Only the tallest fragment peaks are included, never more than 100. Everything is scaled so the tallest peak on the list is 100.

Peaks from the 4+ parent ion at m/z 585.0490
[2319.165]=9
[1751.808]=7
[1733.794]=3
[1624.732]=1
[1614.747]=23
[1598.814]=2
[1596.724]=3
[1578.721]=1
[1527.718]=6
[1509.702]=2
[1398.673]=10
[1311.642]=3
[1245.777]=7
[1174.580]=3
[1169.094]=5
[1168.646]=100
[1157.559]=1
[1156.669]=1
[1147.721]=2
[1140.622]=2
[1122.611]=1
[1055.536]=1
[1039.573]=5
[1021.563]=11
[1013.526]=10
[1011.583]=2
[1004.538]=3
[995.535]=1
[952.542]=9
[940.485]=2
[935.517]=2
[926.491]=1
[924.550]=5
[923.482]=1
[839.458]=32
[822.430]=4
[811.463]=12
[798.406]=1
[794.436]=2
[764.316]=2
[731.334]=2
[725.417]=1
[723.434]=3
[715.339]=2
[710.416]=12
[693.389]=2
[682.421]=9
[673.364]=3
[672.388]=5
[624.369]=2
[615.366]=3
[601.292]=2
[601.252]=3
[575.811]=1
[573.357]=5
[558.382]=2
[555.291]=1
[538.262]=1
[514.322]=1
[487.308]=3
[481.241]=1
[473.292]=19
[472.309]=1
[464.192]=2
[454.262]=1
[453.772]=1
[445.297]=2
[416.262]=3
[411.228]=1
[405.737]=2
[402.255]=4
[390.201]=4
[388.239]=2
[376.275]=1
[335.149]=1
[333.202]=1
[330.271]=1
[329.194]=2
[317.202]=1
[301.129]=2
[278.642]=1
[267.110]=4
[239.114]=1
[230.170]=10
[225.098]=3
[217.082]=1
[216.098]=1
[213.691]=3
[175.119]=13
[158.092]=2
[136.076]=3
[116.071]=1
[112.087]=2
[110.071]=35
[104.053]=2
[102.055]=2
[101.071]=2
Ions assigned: 175.119 = y1 +R, 416.262 = y3 +IQ, 673.364 = y5 +QE, 1174.580 = y9, 1311.642 = y10 +H, 1398.673 = y11 +S, 1527.718 = y12 +E, 1614.747 = y13 +S, 1751.808 = y14 +H, 402.255 = b2 +(tmt)-TA, 473.292 = b3 +A, 723.434 = b5 +LH, 405.737 = b6²⁺ +S, 158.092 = y1-NH3, 1157.559 = y9-NH3, 1509.702 = y12-H2O, 1596.724 = y13-H2O, 1733.794 = y14-H2O, 445.297 = a3, 1169.094 = precursor²⁺, 101.071 = imm Q, 102.055 = imm E, 110.071 = imm H, 112.087 = imm R-NH3, 230.170 = whole tag
Ranking:
  (tmt)-TAALHSESHTERDQEIQR | 0.99
Modified residues: a TMT 6/10/11-plex tag on the N-terminus
Calculated mass: 2336.1672 Da
Error: -0.1 ppm
Cleavages seen: 11 of 17
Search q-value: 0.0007
Species: Homo sapiens
Measured neutral mass: 2336.167 Da
Residues whose order the peaks leave open: T1-A2, T10-D13, Q14-E15, I16-Q17

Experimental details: Species sampled: Homo sapiens. Recorded for this sample: material: esophageal biopsy; multiplexed: Barrett's esophagus, paired adjacent normal and non-Barrett's control biopsies. Proteolysis was carried out with trypsin. Measurements were performed with Q Exactive HF-X as the instrument. Fragment peaks have been charge-reduced to 1+ wherever their charge could be determined.